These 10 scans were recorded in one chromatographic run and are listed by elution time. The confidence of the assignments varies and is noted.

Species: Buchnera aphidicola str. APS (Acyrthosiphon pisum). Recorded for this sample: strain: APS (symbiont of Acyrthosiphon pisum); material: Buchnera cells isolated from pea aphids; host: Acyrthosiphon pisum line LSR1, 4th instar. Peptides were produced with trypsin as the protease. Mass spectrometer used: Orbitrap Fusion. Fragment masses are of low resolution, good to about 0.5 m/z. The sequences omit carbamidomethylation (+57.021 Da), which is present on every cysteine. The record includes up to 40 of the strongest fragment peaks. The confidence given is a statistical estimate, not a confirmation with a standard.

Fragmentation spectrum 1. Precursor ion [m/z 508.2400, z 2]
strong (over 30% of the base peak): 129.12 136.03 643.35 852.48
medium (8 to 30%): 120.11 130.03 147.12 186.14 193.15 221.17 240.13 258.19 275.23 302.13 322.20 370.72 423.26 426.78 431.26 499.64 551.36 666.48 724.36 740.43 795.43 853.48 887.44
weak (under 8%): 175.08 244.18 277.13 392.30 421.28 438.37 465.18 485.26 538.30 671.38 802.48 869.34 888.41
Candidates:
1. YGEDFEKK (confidence 95%)
Molecular formula: C46H66N10O16 | Calculated monoisotopic mass: 1014.4658 Da | Intensity explained: 41% | Cleavages seen: 6 of 7
Explained peaks: F immonium 120.11 | y1-18 129.12 | y1 147.12 | a2 193.15 | b2 221.17 | y2-17 258.19 | y2 275.23 | a3 322.20 | y7(2+) 426.78 | b4 465.18 | y4 551.36 | y5 666.48 | y6 795.43 | y7 852.48 | y7+i 853.48 | b7 869.34

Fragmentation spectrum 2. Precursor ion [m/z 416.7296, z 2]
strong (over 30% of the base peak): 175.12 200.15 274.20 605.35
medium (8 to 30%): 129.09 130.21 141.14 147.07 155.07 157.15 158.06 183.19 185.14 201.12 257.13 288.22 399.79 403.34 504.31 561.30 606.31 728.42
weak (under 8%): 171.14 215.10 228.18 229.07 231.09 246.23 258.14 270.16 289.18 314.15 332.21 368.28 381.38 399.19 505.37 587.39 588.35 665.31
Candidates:
1. NITTEVR (confidence 95%)
Molecular formula: C34H61N11O13 | Calculated monoisotopic mass: 831.4450 Da | Intensity explained: 62% | Cleavages seen: 5 of 6
Explained peaks: y1-18 157.15 | y1-17 158.06 | y1 175.12 | a2 200.15 | b2 228.18 | y2-17 257.13 | y2 274.20 | y3 403.34 | y4 504.31 | y4+i 505.37 | y5-18 587.39 | y5-17 588.35 | y5 605.35 | y5+i 606.31

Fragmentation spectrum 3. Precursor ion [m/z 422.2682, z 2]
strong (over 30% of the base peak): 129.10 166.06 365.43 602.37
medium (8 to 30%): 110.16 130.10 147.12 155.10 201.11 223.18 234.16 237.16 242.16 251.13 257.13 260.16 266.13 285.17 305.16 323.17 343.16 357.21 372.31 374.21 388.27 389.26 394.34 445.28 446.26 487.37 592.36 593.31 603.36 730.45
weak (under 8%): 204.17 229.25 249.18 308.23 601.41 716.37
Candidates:
1. LKDINLK (confidence 95%)
Molecular formula: C38H70N10O11 | Calculated monoisotopic mass: 842.5226 Da | Intensity explained: 35% | Cleavages seen: 6 of 6
Explained peaks: y1-18 129.10 | y1 147.12 | b2 242.16 | y2 260.16 | b3 357.21 | y3 374.21 | y4 487.37 | y5 602.37 | y5+i 603.36 | y6 730.45

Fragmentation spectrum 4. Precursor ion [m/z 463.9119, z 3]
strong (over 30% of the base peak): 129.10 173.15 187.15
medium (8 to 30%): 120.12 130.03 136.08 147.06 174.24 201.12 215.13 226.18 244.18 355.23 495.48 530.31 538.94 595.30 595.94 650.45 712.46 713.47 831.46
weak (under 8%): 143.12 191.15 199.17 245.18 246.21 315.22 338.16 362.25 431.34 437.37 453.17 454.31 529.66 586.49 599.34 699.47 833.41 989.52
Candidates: no reliable match

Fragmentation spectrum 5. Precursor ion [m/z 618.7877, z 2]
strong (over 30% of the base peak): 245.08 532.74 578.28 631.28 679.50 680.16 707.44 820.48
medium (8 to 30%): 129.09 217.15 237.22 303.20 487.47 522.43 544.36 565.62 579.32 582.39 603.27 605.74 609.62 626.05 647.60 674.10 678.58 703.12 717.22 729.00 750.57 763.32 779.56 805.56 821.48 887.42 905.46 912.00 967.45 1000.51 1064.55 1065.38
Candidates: not identified

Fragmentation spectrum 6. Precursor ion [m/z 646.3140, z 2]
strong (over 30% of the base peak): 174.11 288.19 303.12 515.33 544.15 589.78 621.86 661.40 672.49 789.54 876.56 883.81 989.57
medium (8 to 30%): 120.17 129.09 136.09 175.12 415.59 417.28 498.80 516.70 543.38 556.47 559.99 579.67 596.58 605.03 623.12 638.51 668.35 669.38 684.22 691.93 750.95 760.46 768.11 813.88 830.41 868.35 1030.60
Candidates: no confident match

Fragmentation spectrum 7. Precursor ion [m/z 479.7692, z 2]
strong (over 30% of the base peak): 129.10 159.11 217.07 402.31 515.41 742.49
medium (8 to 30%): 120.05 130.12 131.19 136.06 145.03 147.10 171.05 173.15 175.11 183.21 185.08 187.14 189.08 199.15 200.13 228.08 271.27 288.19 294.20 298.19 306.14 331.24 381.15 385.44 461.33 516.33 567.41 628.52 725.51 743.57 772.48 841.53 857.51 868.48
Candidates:
1. TGEGVNILR (confidence 80%)
2. something else (confidence 20%)
Explained peaks: a2 131.19 | b2 159.11 | y1 175.11 | b3 or y2 288.19 | y4 515.41 | y4+i 516.33 | y8 857.51

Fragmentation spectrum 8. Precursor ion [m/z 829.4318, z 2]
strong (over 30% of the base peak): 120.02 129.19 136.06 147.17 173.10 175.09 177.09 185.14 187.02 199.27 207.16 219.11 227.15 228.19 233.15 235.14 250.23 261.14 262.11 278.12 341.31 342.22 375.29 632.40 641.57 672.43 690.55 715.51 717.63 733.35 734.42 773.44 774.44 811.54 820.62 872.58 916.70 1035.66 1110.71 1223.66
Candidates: unassigned

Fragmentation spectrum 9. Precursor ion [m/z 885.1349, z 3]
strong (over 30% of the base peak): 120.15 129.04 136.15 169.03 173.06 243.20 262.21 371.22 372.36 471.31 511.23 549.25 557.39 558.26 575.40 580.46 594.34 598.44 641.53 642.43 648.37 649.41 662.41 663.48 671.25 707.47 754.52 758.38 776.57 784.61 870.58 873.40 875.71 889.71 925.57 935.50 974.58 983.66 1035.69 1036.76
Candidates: unknown

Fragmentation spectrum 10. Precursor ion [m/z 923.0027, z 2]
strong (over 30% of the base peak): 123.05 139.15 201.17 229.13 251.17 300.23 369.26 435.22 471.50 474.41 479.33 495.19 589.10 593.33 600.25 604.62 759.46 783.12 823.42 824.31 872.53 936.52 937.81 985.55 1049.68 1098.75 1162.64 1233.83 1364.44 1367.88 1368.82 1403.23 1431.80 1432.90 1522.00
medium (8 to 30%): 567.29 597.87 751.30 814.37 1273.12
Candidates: unknown